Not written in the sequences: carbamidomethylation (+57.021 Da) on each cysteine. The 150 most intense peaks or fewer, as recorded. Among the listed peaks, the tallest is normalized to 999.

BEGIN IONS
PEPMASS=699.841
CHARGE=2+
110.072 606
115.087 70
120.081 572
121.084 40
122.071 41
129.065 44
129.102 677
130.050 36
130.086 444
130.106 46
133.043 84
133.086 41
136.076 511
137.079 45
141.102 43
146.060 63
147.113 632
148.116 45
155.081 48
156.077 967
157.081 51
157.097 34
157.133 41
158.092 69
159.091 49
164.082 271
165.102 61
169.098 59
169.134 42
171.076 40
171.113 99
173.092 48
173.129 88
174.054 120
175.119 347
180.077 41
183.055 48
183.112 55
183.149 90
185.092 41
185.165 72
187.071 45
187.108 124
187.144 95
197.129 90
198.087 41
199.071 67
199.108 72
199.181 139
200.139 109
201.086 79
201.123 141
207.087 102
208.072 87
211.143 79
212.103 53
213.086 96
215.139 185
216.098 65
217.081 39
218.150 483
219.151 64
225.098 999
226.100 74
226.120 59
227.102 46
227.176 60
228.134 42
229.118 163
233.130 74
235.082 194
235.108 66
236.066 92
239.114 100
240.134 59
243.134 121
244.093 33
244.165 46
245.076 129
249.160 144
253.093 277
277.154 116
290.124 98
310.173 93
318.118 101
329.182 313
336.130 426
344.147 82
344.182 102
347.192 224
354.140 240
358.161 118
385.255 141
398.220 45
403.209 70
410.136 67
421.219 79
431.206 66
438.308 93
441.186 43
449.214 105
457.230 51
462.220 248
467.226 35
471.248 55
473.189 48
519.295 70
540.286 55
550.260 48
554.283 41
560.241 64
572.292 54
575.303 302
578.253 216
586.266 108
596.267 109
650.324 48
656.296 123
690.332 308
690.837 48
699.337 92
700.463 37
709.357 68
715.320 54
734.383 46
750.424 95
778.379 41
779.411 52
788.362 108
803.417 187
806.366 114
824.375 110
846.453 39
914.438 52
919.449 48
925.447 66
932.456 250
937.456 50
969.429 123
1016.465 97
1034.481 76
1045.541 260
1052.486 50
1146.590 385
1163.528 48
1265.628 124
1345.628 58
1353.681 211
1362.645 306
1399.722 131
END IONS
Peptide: N[+0.9840]HTLEIDLDEAK
Posterior probability: 0.99
PTMs: deamidation on N1
Molecular formula: C59H95N15O24
Calculated mass: 1397.6674 Da
Intensity explained: 54%
Precursor neutral mass: 1397.667 Da
Order not fixed by the main ion series: N1-H2
Fragment annotation:
mz,ion
225.10,a2+
129.10,y1-H2O+
147.11,y1+
110.07,imm. H
218.15,y2+
130.09,y1-NH3+
336.13,b3-H2O+
1146.59,y10+
329.18,y3-H2O+
690.33,y6+
575.30,y5+
253.09,b2+
1045.54,y9+
932.46,y8+
462.22,y4+
354.14,b3+
347.19,y3+
578.25,b5-H2O+
235.08,b2-H2O+
803.42,y7+
215.14,int(TL)
229.12,int(ID)
201.12,y2-NH3+
245.08,int(DE)
1265.63,y11-H2O+
243.13,int(LE)
358.16,int(EID)
806.37,b7-H2O+
824.38,b7+
200.14,y2-H2O+
596.27,b5+
449.21,b4-H2O+
344.18,int(TLE)
239.11,int(HT)
187.14,int(TL-CO)
236.07,b2-NH3+
197.13,int(TL-H2O)
344.15,int(DLD)
201.09,int(EA)
1034.48,b9-H2O+
226.10,a2+ M+1
709.36,b6+
219.15,y2+ M+1
471.25,int(LEID)
914.44,y8-H2O+
457.23,int(IDLD)
937.46,b8+
1052.49,b9+
1163.53,b10-H2O+
473.19,int(DLDE)
919.45,b8-H2O+
173.09,int(EA-CO)
130.11,y1-H2O+ M+1
148.12,y1+ M+1
217.08,int(DE-CO)
467.23,b4+

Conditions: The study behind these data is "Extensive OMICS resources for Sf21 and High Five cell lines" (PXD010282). The study covers Spodoptera frugiperda and Trichoplusia ni. The sample: strain: Sf21; material: cells; extract: tryptic peptides, high pH reversed-phase prefractionated; method: MaxQuant Andromeda peak list, HCD FTMS. Proteins were cut into peptides with trypsin. Fragments with a clear isotope pattern were recalculated as singly charged ions.